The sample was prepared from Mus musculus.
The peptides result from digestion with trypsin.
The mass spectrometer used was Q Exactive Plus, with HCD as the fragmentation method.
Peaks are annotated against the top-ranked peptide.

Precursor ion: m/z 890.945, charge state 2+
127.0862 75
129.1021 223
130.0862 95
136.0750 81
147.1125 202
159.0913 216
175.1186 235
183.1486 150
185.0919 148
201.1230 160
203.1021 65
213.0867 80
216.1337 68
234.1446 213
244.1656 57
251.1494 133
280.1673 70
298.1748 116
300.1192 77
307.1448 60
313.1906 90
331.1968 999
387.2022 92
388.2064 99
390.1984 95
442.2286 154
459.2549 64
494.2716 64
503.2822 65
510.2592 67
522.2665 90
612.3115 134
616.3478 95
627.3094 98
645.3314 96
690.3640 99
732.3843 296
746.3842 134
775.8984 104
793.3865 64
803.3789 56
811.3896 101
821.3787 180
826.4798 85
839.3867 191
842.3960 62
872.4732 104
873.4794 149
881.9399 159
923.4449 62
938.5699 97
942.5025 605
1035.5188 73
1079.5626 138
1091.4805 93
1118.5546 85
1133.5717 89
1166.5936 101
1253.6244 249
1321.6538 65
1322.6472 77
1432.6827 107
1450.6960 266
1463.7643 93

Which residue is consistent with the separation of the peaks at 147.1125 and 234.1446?
A difference of 87.0321 is observed; it matches serine (S), residue mass 87.0320.

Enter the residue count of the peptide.
Residue count: 16.

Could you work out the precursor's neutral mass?
1779.875 Da = 2 × (m/z − 1.00728).

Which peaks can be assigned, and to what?
147.1125 y1+ +K | 234.1446 y2+ +S | 331.1968 y3+ +P | 459.2549 y4+ +Q | 645.3314 y5+ +W | 746.3842 y6+ +T | 942.5025 y8+ +PV | 1079.5626 y9+ +H | 1166.5936 y10+ +S | 1253.6244 y11+ +S | 1463.7643 y13+ +PI | 732.3843 y13++ | 775.8984 y14++ +S | 839.3867 b8+ | 1450.6960 b13+ | 129.1021 y1-H2O+ | 130.0862 y1-NH3+ | 216.1337 y2-H2O+ | 442.2286 y4-NH3+ | 213.0867 b2-H2O+ | 300.1192 b3-H2O+ | 510.2592 b5-H2O+ | 821.3787 b8-H2O+ | 1118.5546 b11-H2O+ | 1432.6827 b13-H2O+ | 203.1021 a2+ | 811.3896 a8+ | 881.9399 p-H2O++ | 185.0919 int. SP | 201.1230 int. IS | 280.1673 int. SPI-H2O | 298.1748 int. SPI | 387.2022 int. VTW | 522.2665 int. PISSH | 612.3115 int. PVTWQ | 159.0913 immonium W

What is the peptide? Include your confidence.
- ETSPISSHPVTWQPSK, 99%

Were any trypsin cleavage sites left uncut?
Zero.

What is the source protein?
Regulating synaptic membrane exocytosis protein 1 (Rims1, Q99NE5), residues 411 to 426.

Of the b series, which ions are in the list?
b8 and b13.